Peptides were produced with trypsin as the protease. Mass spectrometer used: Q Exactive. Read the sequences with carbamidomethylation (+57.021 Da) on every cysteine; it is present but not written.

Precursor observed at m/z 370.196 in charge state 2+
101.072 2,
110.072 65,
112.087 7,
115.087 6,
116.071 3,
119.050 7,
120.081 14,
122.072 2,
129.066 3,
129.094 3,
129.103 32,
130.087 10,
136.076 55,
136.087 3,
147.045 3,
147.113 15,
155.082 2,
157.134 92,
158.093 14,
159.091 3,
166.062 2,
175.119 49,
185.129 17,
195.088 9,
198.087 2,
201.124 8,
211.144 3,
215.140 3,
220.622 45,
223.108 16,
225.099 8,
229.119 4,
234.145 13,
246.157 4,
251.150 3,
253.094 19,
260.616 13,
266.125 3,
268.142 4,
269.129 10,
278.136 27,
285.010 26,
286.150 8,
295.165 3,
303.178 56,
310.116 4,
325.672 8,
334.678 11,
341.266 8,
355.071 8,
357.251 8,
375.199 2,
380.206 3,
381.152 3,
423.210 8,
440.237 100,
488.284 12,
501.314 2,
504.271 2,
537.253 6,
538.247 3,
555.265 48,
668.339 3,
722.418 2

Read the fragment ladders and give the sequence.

For precursor m/z 370.196 and charge 2+: neutral mass 738.377 Da.

Here is the y series, read from the C-terminus and starting from water plus a proton (19.018):
y1 175.119: +156.101 = R
y2 246.157: +71.038 = A
y3 303.178: +57.021 = G
y4 440.237: +137.059 = H
y5 555.265: +115.028 = D
Intact peptide (MH+) less the final y ion: 184.12 = a gap consistent with A + L/I

Combined: [gap 184.12]DHGAR. These steps give only the mass of each gap.

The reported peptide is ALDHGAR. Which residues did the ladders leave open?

184.12 = AL (calculated 184.121)
Its calculated mass is 738.377 Da, and the precursor gives 738.377.

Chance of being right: 0.99
Fragment annotation: y4 = 440.24; a2 = 157.13; immonium H = 110.07; y3 = 303.18; y1 = 175.12; y5 = 555.27; y4(2+) = 220.62; y5(2+) = 278.14; int. DH = 253.09; b2 = 185.13; y1-NH3 = 158.09; y6(2+) = 334.68; y5-H2O(2+) = 269.13; int. HG = 195.09; y4-NH3 = 423.21; int. DH-CO = 225.10; int. LD-CO = 201.12; y3-NH3 = 286.15; y6-H2O(2+) = 325.67; immonium R-NH3 = 112.09; y5-H2O = 537.25; y2 = 246.16; int. LD = 229.12; int. DHG = 310.12; int. DHGA = 381.15; int. GA = 129.07; int. HGA = 266.13; int. GA-CO = 101.07